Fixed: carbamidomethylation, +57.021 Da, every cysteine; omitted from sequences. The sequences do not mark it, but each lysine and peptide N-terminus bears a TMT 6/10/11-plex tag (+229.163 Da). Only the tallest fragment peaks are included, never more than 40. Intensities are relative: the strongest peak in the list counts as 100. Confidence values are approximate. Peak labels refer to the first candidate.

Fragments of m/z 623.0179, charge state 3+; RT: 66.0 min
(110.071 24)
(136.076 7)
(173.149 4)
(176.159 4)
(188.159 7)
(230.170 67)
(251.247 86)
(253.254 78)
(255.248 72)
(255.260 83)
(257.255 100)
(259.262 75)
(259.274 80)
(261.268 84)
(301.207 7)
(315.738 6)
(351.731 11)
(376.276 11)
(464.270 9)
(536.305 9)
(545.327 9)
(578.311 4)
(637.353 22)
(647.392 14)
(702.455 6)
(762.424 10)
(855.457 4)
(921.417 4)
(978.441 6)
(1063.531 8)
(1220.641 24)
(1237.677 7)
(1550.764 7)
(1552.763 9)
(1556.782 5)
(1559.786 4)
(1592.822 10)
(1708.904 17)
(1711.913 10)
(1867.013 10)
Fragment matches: {"y4": 647.39, "y5 +D": 762.42, "b2 +KD": 702.46, "b2++": 351.73, "b8": 1220.64, "tag ion": 230.17}
First choice: KDSGASTDKGDV
Confidence: fairly high, 90%
Mods: only the fixed ones
Elemental formula: C70[13C]12H138N17[15N]3O28
Calculated mass: 1866.0303 Da
Precursor mass error: +0.8 ppm
Share of listed intensity explained: 13%
Protein: RING-type domain-containing protein (MGAL_10B057569, A0A8B6HGH6)
Position in protein: 448-459
Taxon: Mytilus galloprovincialis
Observed mass: 1866.032 Da
Order not fixed by the main ion series: K1-D2, S3-T7, K9-V12

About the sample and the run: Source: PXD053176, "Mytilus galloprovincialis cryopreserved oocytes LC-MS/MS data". The sample is from Mytilus galloprovincialis. The sample: material: oocytes; multiplexed conditions: seawater control, DMSO 1.5 M, ethylene glycol 1.5 M, each cryoprotectant with flash freezing or monitored slow freezing; fraction: 3. Cleaved with trypsin. These spectra were measured on LTQ Orbitrap Elite.